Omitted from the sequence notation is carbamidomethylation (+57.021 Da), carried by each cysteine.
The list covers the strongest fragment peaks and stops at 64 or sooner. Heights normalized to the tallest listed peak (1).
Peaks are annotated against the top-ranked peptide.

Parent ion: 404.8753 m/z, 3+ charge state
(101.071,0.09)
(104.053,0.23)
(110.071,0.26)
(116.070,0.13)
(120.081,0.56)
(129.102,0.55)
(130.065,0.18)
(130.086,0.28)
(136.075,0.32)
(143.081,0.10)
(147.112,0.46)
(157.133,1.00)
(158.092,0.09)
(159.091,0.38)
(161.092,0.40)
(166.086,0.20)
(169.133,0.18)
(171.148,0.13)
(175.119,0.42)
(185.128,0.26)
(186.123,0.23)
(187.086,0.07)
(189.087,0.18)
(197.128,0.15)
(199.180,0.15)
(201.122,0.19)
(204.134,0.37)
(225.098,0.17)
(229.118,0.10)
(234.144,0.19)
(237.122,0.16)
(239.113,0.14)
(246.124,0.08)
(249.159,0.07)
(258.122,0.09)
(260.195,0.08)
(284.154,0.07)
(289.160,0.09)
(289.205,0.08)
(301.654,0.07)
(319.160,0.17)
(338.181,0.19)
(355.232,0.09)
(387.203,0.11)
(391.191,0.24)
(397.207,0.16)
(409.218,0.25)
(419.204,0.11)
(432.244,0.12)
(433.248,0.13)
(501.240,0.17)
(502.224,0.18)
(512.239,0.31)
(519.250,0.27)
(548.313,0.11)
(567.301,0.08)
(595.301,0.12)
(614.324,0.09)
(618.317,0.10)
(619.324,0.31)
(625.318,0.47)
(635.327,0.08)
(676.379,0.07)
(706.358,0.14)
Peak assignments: 101.071 immonium Q; 110.071 immonium H; 158.092 y1-NH3; 159.091 immonium W; 175.119 y1; 225.098 b2; 338.181 b3; 391.191 y3; 409.218 b4; 501.240 y4-H2O; 502.224 y4-NH3; 519.250 y4; 567.301 a5; 595.301 b5; 618.317 y5
Peptide: SHLAWVQTDR
Confidence: high
Also possible: none
Intensity explained: 23% | Bond coverage: 7 of 9 | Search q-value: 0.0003 | Peptide ends: one end was not made by the enzyme | Order not shown by the fragments: S1-H2, T8-D9

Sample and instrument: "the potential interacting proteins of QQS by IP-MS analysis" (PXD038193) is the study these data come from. Source species: Arabidopsis thaliana. The study looks for proteins that interact with QQS in Arabidopsis anthers at flower stages 12-15. Anthers from plants overexpressing tagged QQS (35S:QQS-Flag or 35S:QQS-GFP) and from wild type were immunoprecipitated with anti-FLAG or anti-GFP and analysed by MS. Wild type serves as the background control for each tag. Sample conditions: material: anthers; time: flower stage 12-15; genotype: wild type; extract: anti-FLAG immunoprecipitation. The digesting enzyme was trypsin. Mass spectrometer LTQ, fragmentation HCD.